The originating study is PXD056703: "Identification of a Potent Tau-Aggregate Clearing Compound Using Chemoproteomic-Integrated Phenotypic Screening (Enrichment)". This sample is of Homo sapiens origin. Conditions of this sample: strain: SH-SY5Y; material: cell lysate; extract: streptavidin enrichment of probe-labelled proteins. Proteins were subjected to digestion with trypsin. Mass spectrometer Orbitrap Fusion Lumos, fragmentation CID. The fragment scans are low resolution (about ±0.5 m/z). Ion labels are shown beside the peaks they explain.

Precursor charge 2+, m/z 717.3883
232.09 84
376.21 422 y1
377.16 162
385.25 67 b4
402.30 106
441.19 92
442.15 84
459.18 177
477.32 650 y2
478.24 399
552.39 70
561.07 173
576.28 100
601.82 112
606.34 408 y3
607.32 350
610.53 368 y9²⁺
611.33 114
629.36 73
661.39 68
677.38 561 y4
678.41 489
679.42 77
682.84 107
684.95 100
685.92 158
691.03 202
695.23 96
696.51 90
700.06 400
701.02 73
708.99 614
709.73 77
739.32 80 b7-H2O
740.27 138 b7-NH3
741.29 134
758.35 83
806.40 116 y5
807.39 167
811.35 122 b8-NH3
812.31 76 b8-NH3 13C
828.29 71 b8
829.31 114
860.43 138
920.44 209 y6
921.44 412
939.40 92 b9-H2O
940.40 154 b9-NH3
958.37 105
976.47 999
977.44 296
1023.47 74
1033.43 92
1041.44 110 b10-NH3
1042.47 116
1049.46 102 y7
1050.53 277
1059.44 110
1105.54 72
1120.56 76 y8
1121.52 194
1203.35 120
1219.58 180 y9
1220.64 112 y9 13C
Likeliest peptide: LTVAENEAETK[TMT6plex] 0.99
Chemical formula: C58[13C]4H105N14[15N]O23; Precursor error: +0.6 ppm; Share of listed intensity explained: 34%; Backbone bonds with an ion: 9 of 10; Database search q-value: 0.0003; Source protein: Bifunctional glutamate/proline--tRNA ligase (EPRS1, P07814); Position in protein: 1390-1400; Taxon: Homo sapiens; Observed mass: 1432.762 Da; Order taken from the database: L1-T2